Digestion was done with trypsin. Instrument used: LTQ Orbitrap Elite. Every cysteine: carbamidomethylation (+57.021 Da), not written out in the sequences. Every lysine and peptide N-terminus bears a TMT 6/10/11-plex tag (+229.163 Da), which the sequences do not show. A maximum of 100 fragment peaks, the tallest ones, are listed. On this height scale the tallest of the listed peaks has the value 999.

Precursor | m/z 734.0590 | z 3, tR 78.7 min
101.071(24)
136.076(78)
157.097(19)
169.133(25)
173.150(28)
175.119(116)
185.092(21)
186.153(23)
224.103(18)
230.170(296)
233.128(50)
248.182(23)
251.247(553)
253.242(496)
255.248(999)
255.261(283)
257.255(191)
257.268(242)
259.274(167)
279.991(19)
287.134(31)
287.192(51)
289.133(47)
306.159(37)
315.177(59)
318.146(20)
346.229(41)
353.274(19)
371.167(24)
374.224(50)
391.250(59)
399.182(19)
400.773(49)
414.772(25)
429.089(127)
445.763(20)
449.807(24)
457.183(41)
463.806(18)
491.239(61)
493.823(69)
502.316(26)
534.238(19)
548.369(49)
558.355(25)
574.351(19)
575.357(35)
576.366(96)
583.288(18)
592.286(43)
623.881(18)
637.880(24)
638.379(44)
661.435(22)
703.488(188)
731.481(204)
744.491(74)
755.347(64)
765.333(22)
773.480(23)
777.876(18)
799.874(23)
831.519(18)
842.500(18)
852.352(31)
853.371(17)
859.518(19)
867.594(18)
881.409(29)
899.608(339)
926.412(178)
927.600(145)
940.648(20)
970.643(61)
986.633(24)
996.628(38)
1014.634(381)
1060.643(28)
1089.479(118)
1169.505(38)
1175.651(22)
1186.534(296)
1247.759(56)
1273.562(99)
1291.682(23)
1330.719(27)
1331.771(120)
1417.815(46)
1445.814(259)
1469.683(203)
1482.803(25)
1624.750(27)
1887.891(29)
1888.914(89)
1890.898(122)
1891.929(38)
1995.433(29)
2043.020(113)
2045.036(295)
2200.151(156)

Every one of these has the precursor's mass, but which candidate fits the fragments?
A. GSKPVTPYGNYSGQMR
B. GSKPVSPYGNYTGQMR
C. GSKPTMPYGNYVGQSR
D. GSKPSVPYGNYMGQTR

B = GSKPVSPYGNYTGQMR. b and y ion matches: 11 for A, 19 for B, 7 for C and 15 for D.

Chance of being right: 0.99
Explained peaks: 101.071 [imm(Q)] | 136.076 [imm(Y)] | 175.119 [y1] | 230.170 [tag ion] | 287.134 [int(TGQ)] | 287.192 [b1] | 289.133 [y2-NH3] | 306.159 [y2] | 318.146 [int(PYG)] | 346.229 [a2] | 374.224 [b2] | 414.772 [b4++] | 491.239 [y4] | 592.286 [y5] | 637.880 [b8++] | 703.488 [a3] | 731.481 [b3] | 755.347 [y6] | 899.608 [a5] | 926.412 [y8] | 927.600 [b5] | 986.633 [a6] | 996.628 [b6-H2O] | 1014.634 [b6] | 1089.479 [y9] | 1169.505 [y10-NH3] | 1186.534 [y10] | 1273.562 [y11] | 1331.771 [b9] | 1417.815 [a10] | 1445.814 [b10] | 1469.683 [y13] | 2200.151 [prec]